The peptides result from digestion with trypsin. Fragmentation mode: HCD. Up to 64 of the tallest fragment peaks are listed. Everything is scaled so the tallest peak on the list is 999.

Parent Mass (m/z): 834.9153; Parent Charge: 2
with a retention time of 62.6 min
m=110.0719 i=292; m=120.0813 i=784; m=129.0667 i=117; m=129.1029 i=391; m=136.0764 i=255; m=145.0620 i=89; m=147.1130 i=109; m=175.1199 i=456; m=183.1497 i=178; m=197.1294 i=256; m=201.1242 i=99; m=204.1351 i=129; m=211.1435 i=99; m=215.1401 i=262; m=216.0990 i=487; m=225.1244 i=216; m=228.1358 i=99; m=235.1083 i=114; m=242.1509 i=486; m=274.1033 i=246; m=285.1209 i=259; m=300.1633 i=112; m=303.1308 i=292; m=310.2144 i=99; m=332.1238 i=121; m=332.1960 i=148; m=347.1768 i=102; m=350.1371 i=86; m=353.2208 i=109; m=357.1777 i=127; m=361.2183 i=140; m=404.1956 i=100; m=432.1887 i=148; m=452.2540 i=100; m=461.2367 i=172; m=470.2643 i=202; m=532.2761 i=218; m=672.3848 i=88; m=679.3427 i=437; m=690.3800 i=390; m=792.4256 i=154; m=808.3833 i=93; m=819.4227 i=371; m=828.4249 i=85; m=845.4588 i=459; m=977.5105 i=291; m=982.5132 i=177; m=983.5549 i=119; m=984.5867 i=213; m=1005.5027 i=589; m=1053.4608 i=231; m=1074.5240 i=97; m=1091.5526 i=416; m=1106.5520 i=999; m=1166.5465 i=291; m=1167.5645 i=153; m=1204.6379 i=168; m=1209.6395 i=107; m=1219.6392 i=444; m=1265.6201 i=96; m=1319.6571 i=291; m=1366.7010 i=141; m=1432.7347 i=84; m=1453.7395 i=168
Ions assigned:
- y9, 1106.5520
- Imm-F, 120.0813
- y8, 1005.5027
- b2, 216.0990
- y1, 175.1199
- y10, 1219.6392
- y6, 690.3800
- y7, 819.4227
- b3, 303.1308
- b3-H2O, 285.1209
- y12, 1453.7395
- b4-H2O, 432.1887
- y11, 1366.7010
- y3, 361.2183
Sequences that fit:
  TNSFLTWESLESVR	almost certain
Mods: none
Elemental formula: C74H113N19O25
Precursor mass error: +0.3 ppm
Precursor neutral mass: 1667.816 Da